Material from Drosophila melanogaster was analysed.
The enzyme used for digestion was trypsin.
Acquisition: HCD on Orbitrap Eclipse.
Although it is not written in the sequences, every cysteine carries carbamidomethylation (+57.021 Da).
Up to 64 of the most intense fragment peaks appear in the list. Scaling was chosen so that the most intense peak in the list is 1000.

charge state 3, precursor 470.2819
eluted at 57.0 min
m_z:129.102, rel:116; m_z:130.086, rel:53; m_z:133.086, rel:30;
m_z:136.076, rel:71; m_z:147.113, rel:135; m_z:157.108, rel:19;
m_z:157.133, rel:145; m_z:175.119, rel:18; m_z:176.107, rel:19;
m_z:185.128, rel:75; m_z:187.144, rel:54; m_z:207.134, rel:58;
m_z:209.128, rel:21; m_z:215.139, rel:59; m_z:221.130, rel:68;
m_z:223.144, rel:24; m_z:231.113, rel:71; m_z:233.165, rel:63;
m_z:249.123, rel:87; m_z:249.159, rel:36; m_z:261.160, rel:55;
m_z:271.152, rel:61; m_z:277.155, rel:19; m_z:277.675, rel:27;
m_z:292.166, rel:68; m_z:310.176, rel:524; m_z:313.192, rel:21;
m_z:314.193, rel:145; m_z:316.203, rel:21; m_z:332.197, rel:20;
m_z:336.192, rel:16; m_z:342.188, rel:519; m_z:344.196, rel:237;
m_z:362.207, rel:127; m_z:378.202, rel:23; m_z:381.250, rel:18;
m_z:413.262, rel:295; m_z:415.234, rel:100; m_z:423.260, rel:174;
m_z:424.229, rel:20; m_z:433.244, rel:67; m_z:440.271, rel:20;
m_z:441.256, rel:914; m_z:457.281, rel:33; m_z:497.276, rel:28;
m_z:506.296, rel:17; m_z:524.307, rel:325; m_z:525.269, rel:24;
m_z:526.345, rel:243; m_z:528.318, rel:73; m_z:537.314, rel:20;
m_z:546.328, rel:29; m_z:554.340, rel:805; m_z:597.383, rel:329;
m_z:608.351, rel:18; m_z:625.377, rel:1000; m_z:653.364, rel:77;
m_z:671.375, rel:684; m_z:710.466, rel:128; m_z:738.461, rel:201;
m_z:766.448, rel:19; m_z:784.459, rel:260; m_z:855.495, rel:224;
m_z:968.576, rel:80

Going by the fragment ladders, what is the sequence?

Precursor m/z 470.2819, charge 3+, neutral mass 1407.824 Da.

y ions, from the C-terminus, starting at water plus a proton (19.018):
y1 147.113: +128.095 = K
y2 310.176: +163.063 = Y
y3 423.260: +113.084 = L/I
y4 524.307: +101.047 = T
y5 671.375: +147.068 = F
y6 784.459: +113.084 = L/I
y7 855.495: +71.036 = A
y8 968.576: +113.081 = L/I
End of the y ladder to MH+: 440.26 = a stretch of undetermined residues

The b ladder begins at 1.007 (a proton) and is read from the N-terminus:
b2 271.152: +270.145 = a gap (could be N + R, in either order)
b3 342.188: +71.036 = A
b4 441.256: +99.068 = V
b5 554.340: +113.084 = L/I
b6 625.377: +71.037 = A
b7 738.461: +113.084 = L/I

These singly charged ions give only part of the sequence: <gap 270.145>AVLALFTLYK. L stands for leucine or isoleucine, which have the same mass.

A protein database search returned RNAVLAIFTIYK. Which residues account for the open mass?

The gap of 270.145 is RN, calculated 270.144.
Whole peptide: calculated 1407.824 Da, measured 1407.824.

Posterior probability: 99%
Annotation: {"y1+ +K": 147.113, "y2+ +Y": 310.176, "y3+ +I": 423.260, "y4+ +T": 524.307, "y5+ +F": 671.375, "y5++": 336.192, "y6+ +I": 784.459, "y7+ +A": 855.495, "y8+ +L": 968.576, "b2+ +RN": 271.152, "b3+ +A": 342.188, "b4+ +V": 441.256, "b4++": 221.130, "b5+ +L": 554.340, "b5++": 277.675, "b6+ +A": 625.377, "b6++": 313.192, "b7+ +I": 738.461, "y1-H2O+": 129.102, "y1-NH3+": 130.086, "y2-H2O+": 292.166, "y4-H2O+": 506.296, "y5-H2O+": 653.364, "y6-H2O+": 766.448, "b4-NH3+": 424.229, "b5-NH3+": 537.314, "b6-NH3+": 608.351, "a3+": 314.193, "a4+": 413.262, "a5+": 526.345, "a6+": 597.383, "a7+": 710.466, "LA-CO internal": 157.133, "LA internal": 185.128, "TI-CO internal": 187.144, "TI internal": 215.139, "FT-H2O internal": 231.113, "IF-CO internal": 233.165, "FT internal": 249.123, "IY-CO internal": 249.159, "IF internal": 261.160, "IY internal": 277.155, "AIF internal": 332.197, "IFT-H2O internal": 344.196, "IFT internal": 362.207, "TIY internal": 378.202, "AIFT internal": 433.244, "FTIY internal": 525.269, "Imm-Y": 136.076}